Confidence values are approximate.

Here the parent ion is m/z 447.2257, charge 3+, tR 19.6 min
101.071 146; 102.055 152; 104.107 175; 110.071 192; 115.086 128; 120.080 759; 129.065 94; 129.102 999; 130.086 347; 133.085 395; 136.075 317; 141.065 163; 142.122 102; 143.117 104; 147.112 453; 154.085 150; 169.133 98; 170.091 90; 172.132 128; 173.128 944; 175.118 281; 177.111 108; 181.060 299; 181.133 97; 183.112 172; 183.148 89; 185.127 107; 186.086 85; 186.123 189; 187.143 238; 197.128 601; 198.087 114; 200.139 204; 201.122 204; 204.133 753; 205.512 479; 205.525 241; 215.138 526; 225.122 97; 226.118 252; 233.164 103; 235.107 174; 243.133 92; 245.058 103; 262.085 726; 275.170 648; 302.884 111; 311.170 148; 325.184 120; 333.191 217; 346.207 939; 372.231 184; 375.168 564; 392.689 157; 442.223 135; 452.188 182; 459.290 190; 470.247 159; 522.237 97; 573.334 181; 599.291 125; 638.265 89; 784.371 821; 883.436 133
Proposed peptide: NM(ox)LFSGTNIAAGK (99%)
Modified residues: oxidation on M2
Formula: C57H94N16O19S
Theoretical neutral mass: 1338.6602 Da
Mass error: -3.7 ppm
Intensity explained: 41%
Backbone bonds with an ion: 9 of 12
Observed mass: 1338.655 Da
Fragment assignments: y1 147.11 | y2 204.13 | y3 275.17 | y4 346.21 | y5 459.29 | y6 573.33 | b2 262.09 | b3 375.17 | b4 522.24 | y1-H2O 129.10 | y1-NH3 130.09 | y2-H2O 186.12 | b2-CH4SO 198.09 | b2-NH3 245.06 | b3-CH4SO 311.17 | F immonium 120.08
Probably co-isolated: ELLTVGQEHWK/3 at m/z 447.24, with b2 243.13 | y2 333.19 | y3 470.25 | y4 599.29 | y6 784.37 | y7 883.44

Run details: The analysed material came from Mus musculus. Conditions of this sample: treatment: anti-DBT antibody pull-down. enzyme=trypsin. Which instrument and fragmentation? Q Exactive and HCD.